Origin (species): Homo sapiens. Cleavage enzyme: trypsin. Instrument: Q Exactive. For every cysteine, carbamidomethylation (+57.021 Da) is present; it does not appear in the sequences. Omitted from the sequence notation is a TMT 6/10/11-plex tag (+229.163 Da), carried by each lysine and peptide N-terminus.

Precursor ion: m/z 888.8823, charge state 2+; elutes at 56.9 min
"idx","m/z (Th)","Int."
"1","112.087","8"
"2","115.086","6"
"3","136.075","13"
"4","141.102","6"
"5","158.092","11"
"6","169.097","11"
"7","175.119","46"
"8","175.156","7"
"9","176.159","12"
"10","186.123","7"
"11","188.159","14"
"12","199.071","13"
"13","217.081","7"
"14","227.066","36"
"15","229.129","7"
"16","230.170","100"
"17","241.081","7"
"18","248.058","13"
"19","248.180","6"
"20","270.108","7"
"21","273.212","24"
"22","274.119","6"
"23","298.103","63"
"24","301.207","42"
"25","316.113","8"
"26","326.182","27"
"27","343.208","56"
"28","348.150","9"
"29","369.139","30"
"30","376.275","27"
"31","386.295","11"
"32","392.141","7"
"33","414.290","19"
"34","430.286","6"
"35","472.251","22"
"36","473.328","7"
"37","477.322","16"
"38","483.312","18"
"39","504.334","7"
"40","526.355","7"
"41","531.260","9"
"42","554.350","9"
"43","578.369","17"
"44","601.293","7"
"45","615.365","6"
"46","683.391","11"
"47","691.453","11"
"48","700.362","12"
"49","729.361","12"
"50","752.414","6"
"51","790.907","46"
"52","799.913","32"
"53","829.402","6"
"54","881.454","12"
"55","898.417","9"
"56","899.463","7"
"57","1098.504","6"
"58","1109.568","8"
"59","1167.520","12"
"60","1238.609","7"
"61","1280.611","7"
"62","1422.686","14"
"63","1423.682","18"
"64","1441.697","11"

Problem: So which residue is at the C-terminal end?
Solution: Arginine, symbol R.

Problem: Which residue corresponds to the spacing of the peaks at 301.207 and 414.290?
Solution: Here the gap is 113.083, a match for leucine or isoleucine (L/I) with its residue mass of 113.084.

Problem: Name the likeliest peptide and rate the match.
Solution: ALS[+79.9663]AES[+79.9663]EVEEPAR - 90%

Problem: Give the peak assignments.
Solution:
* 112.09 = immonium R-NH3
* 158.09 = y1-NH3
* 175.12 = y1
* 229.13 = y2-NH3
* 230.17 = whole tag
* 273.21 = a1
* 301.21 = b1
* 326.18 = y3-NH3
* 343.21 = y3
* 386.30 = a2
* 414.29 = b2
* 472.25 = y4
* 483.31 = b3-H3PO4
* 554.35 = b4-H3PO4
* 601.29 = y5
* 683.39 = b5-H3PO4
* 700.36 = y6
* 829.40 = y7
* 898.42 = y8-H3PO4
* 1098.50 = y10-H3PO4

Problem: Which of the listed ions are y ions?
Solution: y1, y3, y4, y5, y6 and y7.

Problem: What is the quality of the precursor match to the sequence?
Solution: By calculation the m/z is 888.8864, which means an error of -4.6 ppm.

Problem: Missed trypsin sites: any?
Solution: None present.

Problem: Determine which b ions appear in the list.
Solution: b1 and b2.